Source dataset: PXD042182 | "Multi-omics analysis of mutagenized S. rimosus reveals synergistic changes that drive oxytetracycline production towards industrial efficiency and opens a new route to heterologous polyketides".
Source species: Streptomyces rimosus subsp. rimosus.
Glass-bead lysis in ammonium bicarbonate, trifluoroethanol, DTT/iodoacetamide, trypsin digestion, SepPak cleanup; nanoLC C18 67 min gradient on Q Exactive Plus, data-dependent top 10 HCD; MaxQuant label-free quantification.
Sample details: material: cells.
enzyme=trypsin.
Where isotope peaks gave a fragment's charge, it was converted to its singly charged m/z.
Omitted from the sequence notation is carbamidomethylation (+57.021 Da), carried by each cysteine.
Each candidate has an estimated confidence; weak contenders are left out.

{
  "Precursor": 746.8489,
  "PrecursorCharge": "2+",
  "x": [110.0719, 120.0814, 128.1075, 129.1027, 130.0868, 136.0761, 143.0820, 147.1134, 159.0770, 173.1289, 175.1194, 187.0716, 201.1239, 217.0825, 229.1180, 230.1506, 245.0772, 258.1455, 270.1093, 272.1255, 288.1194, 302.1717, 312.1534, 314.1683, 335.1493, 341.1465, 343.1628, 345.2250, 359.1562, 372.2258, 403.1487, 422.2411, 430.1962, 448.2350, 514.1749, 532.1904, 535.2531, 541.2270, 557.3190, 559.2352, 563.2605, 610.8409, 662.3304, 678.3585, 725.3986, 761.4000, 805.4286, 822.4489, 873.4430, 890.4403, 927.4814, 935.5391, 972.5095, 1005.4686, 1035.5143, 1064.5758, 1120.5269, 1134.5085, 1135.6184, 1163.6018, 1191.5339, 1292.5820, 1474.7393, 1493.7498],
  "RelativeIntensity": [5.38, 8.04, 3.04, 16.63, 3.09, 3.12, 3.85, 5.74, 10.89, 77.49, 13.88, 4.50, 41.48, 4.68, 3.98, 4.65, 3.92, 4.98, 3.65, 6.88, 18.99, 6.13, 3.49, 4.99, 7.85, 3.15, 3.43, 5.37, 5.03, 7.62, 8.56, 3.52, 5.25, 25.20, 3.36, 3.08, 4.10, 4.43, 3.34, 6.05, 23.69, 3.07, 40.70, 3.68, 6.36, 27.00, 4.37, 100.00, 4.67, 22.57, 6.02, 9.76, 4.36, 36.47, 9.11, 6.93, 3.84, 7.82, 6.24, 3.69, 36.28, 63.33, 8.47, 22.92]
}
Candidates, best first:
* TVTGEDEVVDLCR - high, 99%
Mods: only the fixed ones
Precursor mass error: -2.9 ppm
Share of listed intensity explained: 60%
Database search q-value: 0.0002
Organism: Streptomyces rimosus
Order not fixed by the main ion series: T1-V2
Peak assignments: 173.13 a(2) | 1292.58 y(11) | 201.12 b(2) | 662.33 y(5) | 1005.47 y(8) | 1191.53 y(10) | 761.40 y(6) | 448.24 y(3) | 563.26 y(4) | 890.44 y(7) | 288.12 int. TGE | 175.12 y(1) | 159.08 int. TG | 403.15 int. TGED | 335.15 y(2) | 1134.51 y(9) | 302.17 b(3) | 258.15 int. VTG | 217.08 int. ED-CO | 187.07 int. GE | 229.12 int. EV | 245.08 int. ED | 270.11 int. TGE-H2O